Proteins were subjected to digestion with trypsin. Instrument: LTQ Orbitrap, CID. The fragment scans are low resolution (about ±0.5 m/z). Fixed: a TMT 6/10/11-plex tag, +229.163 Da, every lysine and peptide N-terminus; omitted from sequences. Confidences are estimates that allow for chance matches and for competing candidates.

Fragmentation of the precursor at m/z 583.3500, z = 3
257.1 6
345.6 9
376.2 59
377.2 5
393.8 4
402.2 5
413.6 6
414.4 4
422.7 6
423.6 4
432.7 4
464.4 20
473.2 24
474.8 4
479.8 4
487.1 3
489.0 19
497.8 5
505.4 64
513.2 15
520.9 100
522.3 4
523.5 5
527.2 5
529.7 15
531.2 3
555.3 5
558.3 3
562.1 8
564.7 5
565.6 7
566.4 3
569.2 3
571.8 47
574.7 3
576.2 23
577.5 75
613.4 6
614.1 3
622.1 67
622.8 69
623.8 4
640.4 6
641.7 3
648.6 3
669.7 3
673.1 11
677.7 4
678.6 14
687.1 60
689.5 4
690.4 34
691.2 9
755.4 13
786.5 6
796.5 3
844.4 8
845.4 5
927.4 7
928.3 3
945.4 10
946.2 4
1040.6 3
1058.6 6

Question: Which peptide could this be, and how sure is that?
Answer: {"VILMSATLNAEK": "99%"}

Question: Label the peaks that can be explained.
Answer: y_4++ = 345.6; y_1 = 376.2; y_1 isotope = 377.2; b_7-H2O++ = 464.4; b_7++ = 473.2; y_2 = 505.4; b_8-H2O++ = 520.9; b_8++ = 529.7; b_3 = 555.3; y_3-H2O = 558.3; y_3 = 576.2; precursor-H2O+++ = 577.5; b_10++ = 622.8; b_11++ = 687.1; y_4 = 690.4; y_4 isotope = 691.2; b_5-H2O = 755.4; b_6 = 844.4; b_6 isotope = 845.4; b_7 = 945.4; b_7 isotope = 946.2; b_8-H2O = 1040.6; b_8 = 1058.6

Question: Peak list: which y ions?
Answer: y1, y2, y3 and y4.

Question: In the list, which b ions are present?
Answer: b3, b6, b7, b8, b10 and b11.

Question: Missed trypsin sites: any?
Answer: None were missed.